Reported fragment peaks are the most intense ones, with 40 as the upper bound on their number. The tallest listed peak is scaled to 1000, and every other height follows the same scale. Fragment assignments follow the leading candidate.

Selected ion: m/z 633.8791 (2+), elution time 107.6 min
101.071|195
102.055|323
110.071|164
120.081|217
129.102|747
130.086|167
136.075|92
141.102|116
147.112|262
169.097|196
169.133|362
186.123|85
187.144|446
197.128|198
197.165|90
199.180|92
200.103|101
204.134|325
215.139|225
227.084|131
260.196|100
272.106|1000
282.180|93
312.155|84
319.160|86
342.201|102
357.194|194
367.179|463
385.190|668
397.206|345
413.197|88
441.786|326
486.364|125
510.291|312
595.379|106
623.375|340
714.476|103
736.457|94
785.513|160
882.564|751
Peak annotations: 147.112 y1, 260.196 y2, 486.364 y4, 714.476 y6, 785.513 y7, 882.564 y8, 441.786 y8^2+, 272.106 b2, 385.190 b3, 129.102 y1-18, 130.086 y1-17, 367.179 b3-18, 357.194 a3, 141.102 internal-PA-28, 169.097 internal-PA, 282.180 internal-IPA, 342.201 internal-LDL, 397.206 internal-PALD, 510.291 internal-PALDL, 623.375 internal-PALDLL
Best candidate: C(+39.99)KIPALDLLIK
Confidence: medium
Could also be: none close

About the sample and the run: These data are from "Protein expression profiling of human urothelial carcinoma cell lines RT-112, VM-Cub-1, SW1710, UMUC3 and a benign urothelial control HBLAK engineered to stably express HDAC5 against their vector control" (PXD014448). Biological source: Homo sapiens. The sample: strain: UM-UC-3; material: cultured cells; genotype: empty vector control; health: urothelial carcinoma; medium: DMEM GlutaMAX with 10% fetal calf serum. Protease used: trypsin. Mass spectrometer Q Exactive, fragmentation HCD.